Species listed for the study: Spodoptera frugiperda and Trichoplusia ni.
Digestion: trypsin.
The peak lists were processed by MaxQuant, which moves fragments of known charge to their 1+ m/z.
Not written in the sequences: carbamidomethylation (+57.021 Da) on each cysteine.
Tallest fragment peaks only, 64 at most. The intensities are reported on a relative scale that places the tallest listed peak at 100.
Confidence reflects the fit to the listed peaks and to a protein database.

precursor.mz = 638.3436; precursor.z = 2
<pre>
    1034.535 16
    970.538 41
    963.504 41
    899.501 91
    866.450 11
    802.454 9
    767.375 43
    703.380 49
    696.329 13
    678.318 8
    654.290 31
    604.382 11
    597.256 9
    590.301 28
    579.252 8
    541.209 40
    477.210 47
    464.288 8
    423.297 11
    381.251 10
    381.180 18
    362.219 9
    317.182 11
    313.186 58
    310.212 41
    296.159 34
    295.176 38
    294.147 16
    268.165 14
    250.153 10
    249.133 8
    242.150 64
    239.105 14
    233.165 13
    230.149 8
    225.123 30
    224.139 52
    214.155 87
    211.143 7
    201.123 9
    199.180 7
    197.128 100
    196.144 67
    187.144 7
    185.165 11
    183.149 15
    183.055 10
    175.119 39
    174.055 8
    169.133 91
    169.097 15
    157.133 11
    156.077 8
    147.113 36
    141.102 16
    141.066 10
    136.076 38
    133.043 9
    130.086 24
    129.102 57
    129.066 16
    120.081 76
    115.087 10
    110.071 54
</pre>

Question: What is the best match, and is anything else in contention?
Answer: QLAPVLICSM(+15.99)K
Probability: 99%

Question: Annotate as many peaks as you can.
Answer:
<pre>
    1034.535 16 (y9+)
    970.538 41 (y9-CH4SO+)
    963.504 41 (y8+)
    899.501 91 (y8-CH4SO+)
    866.450 11 (y7+)
    802.454 9 (n/a)
    767.375 43 (y6+)
    703.380 49 (y6-CH4SO+)
    696.329 13 (n/a)
    678.318 8 (n/a)
    654.290 31 (y5+)
    604.382 11 (b6-H2O+)
    597.256 9 (n/a)
    590.301 28 (n/a)
    579.252 8 (n/a)
    541.209 40 (y4+)
    477.210 47 (y4-CH4SO+)
    464.288 8 (n/a)
    423.297 11 (internal PVLI)
    381.251 10 (internal LAPV)
    381.180 18 (y3+)
    362.219 9 (n/a)
    317.182 11 (y3-CH4SO+)
    313.186 58 (b3+)
    310.212 41 (internal PVL)
    296.159 34 (b3-NH3+)
    295.176 38 (b3-H2O+)
    294.147 16 (y2+)
    268.165 14 (internal APV)
    250.153 10 (n/a)
    249.133 8 (n/a)
    242.150 64 (b2+)
    239.105 14 (n/a)
    233.165 13 (n/a)
    230.149 8 (y2-CH4SO+)
    225.123 30 (b2-NH3+)
    224.139 52 (b2-H2O+)
    214.155 87 (a2+)
    211.143 7 (n/a)
    201.123 9 (n/a)
    199.180 7 (n/a)
    197.128 100 (n/a)
    196.144 67 (n/a)
    187.144 7 (n/a)
    185.165 11 (n/a)
    183.149 15 (n/a)
    183.055 10 (n/a)
    175.119 39 (n/a)
    174.055 8 (n/a)
    169.133 91 (n/a)
    169.097 15 (n/a)
    157.133 11 (n/a)
    156.077 8 (n/a)
    147.113 36 (y1+)
    141.102 16 (n/a)
    141.066 10 (n/a)
    136.076 38 (n/a)
    133.043 9 (imm(C(cam)))
    130.086 24 (y1-NH3+)
    129.102 57 (y1-H2O+)
    129.066 16 (n/a)
    120.081 76 (n/a)
    115.087 10 (n/a)
    110.071 54 (n/a)
</pre>

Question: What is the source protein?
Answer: Vinculin (LOC118280713, A0A9R0DJB7, Spodoptera frugiperda), residues 199 to 209; the same sequence is also encoded elsewhere (other genes: 1).

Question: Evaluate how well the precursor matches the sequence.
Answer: The theoretical m/z is 638.3436, which gives an error of 0.0 ppm.

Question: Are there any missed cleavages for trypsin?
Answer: Missed cleavages: none.